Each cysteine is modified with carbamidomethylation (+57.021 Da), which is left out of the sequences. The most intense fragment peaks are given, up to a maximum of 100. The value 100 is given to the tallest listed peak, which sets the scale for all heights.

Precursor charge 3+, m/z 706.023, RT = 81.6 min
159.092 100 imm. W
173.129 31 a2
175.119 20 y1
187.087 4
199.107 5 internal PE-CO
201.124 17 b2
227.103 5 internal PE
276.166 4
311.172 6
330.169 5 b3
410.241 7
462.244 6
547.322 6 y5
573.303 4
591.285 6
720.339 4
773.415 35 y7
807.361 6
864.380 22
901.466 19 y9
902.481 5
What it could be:
  TVEVATVAEEWGAPEASTIR | strong, 90%
Formula: C92H146N24O33
Calculated monoisotopic mass: 2115.0484 Da
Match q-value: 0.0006
Measured neutral mass: 2115.047 Da
Residues the ladder does not order: T1-V2, V4-W11, G12-A13, P14-E15, A16-I19
Apparently also in the isolation window: NPVVYYESDWGSEEWTR/3 at m/z 706.31, with 276.17 y2, 311.17 b3, 410.24 b4, 462.24 y3, 573.30 b5, 591.29 y4, 807.36 y6, 864.38 y7

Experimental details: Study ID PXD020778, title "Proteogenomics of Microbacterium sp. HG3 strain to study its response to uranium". In terms of species, the sample is from Microbacterium sp. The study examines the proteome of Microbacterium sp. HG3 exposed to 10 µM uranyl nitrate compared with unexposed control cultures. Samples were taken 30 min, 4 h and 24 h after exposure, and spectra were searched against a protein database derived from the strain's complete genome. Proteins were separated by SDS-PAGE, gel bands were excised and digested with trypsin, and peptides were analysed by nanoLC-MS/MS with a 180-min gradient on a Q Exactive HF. Sample conditions: strain: HG3. Cleaved with trypsin. Data acquired on Q Exactive HF.